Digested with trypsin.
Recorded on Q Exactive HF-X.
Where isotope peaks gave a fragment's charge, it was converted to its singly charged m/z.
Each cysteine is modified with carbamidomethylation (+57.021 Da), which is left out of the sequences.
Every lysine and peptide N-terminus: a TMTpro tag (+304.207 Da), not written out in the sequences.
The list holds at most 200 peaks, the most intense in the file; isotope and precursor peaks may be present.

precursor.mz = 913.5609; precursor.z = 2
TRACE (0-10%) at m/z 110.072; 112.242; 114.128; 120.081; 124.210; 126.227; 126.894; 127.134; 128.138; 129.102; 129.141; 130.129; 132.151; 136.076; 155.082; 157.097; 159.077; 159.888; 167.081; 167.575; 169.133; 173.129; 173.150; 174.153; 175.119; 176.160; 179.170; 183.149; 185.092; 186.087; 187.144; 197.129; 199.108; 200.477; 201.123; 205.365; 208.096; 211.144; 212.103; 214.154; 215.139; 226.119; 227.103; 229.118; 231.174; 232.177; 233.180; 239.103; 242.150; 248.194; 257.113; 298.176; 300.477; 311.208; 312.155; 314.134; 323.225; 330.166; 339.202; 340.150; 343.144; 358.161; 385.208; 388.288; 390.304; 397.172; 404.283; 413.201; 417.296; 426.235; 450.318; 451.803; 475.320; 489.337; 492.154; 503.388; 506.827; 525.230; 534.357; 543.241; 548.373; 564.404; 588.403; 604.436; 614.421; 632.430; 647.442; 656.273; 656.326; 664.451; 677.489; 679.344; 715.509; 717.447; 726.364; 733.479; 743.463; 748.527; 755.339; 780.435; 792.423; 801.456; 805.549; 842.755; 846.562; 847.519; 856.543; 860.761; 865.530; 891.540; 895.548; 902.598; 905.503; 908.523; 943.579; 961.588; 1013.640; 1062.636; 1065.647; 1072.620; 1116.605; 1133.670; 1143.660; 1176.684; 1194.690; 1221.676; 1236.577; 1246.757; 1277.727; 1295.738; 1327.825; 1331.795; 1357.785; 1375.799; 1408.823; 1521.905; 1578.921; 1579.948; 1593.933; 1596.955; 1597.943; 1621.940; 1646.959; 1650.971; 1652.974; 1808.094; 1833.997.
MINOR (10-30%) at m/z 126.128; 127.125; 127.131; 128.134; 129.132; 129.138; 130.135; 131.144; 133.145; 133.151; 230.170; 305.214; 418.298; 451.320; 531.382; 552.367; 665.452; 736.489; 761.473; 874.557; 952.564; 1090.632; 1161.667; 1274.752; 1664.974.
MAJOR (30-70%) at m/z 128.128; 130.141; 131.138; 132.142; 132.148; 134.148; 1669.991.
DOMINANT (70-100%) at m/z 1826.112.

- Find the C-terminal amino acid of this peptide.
  It is lysine (K).

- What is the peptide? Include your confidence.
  {"LLTELSEALTK": "99%"}

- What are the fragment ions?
  reporter = 126.128 | reporter = 127.125 | reporter = 127.131 | reporter = 127.134 | reporter = 128.128 | reporter = 128.134 | reporter = 128.138 | reporter = 129.132 | reporter = 129.138 | reporter = 129.141 | reporter = 130.129 | reporter = 130.135 | reporter = 130.141 | reporter = 131.138 | reporter = 131.144 | reporter = 132.142 | reporter = 132.148 | reporter = 132.151 | reporter = 133.145 | reporter = 133.151 | reporter = 134.148 | int(LS-CO) = 173.129 | int(LT-CO) = 187.144 | int(LT-H2O) = 197.129 | int(LS) = 201.123 | int(LT) = 215.139 | tag ion = 305.214 | int(ELS-H2O) = 312.155 | int(ELS) = 330.166 | a1 = 390.304 | b1 = 418.298 | y1 = 451.320 | a2 = 503.388 | b2 = 531.382 | y2-H2O = 534.357 | y2 = 552.367 | a3 = 604.436 | b3-H2O = 614.421 | b3 = 632.430 | y3-H2O = 647.442 | y3 = 665.452 | a4 = 733.479 | y4 = 736.489 | b4-H2O = 743.463 | b4 = 761.473 | a5 = 846.562 | y5-H2O = 847.519 | b5-H2O = 856.543 | y5 = 865.530 | b5 = 874.557 | b6-H2O = 943.579 | y6 = 952.564 | b6 = 961.588 | a7 = 1062.636 | y7 = 1065.647 | b7-H2O = 1072.620 | b7 = 1090.632 | a8 = 1133.670 | b8-H2O = 1143.660 | b8 = 1161.667 | y8-H2O = 1176.684 | y8 = 1194.690 | a9 = 1246.757 | b9 = 1274.752 | y9-H2O = 1277.727 | y9 = 1295.738 | b10-H2O = 1357.785 | b10 = 1375.799 | y10 = 1408.823 | p = 1826.112

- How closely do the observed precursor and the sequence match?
  The calculated m/z comes out at 913.5602, for an error of +0.8 ppm.

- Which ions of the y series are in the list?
  y1, y2, y3, y4, y5, y6, y7, y8, y9 and y10.

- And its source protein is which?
  Protein UXT (UXT, A0A9F5MUG4), residues 141 to 151.